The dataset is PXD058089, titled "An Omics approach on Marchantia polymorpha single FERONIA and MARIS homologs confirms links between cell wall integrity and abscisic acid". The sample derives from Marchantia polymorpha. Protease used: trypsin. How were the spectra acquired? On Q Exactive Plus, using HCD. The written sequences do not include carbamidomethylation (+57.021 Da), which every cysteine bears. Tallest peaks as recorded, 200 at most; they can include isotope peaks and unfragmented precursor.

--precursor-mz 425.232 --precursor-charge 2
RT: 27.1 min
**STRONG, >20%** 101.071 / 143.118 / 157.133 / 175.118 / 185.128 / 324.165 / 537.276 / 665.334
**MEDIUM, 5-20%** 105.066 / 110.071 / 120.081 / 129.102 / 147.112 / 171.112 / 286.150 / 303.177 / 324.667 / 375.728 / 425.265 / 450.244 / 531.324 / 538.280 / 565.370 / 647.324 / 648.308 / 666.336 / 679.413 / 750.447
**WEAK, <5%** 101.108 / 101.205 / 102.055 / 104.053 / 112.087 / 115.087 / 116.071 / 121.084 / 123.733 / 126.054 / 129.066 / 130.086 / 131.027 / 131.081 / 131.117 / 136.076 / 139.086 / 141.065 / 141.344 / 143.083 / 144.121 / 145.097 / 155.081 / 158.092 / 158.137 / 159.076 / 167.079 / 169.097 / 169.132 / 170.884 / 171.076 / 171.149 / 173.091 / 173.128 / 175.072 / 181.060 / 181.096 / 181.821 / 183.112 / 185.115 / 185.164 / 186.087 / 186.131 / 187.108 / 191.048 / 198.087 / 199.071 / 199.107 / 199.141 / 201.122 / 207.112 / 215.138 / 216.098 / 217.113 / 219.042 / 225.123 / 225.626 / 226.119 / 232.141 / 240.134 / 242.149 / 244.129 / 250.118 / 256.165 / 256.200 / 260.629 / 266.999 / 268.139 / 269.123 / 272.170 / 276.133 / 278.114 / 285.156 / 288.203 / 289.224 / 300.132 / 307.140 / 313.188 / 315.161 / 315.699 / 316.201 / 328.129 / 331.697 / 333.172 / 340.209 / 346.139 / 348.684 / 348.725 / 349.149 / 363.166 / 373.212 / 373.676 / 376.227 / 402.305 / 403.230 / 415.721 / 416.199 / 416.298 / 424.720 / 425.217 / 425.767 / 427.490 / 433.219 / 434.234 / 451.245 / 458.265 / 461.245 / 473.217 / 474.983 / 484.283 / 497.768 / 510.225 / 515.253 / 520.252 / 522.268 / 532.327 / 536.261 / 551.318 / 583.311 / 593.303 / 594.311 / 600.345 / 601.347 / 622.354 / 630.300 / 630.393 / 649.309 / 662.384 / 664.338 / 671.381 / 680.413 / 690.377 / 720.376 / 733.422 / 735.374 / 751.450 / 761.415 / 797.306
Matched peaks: [(101.07, "Q immonium"), (112.09, "R-NH3 immonium"), (120.08, "F immonium"), (121.08, "F immonium 13C"), (157.13, "a2"), (158.09, "y1-NH3"), (158.14, "a2 13C"), (175.12, "y1"), (185.13, "b2"), (186.13, "b2 13C"), (198.09, "int(QS-H2O)"), (216.10, "int(QS)"), (242.15, "int(IQ)"), (260.63, "y4-NH3^2+"), (276.13, "int(FQ)"), (286.15, "y2-NH3"), (303.18, "y2"), (313.19, "b3"), (324.17, "y5-H2O^2+"), (324.67, "y5-H2O^2+ 13C"), (333.17, "y5^2+"), (363.17, "int(QSF)"), (433.22, "y3-NH3"), (450.24, "y3"), (451.25, "y3 13C"), (520.25, "y4-NH3"), (537.28, "y4"), (538.28, "y4 13C"), (647.32, "y5-H2O"), (648.31, "y5-NH3"), (649.31, "y5-NH3 13C"), (665.33, "y5"), (666.34, "y5 13C")]
Match: AIQSFQR [confident, 99%]
Elemental formula: C37H60N12O11
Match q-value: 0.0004
Taxon: Marchantia polymorpha
Precursor neutral mass: 848.449 Da
Residues whose order the peaks leave open: A1-I2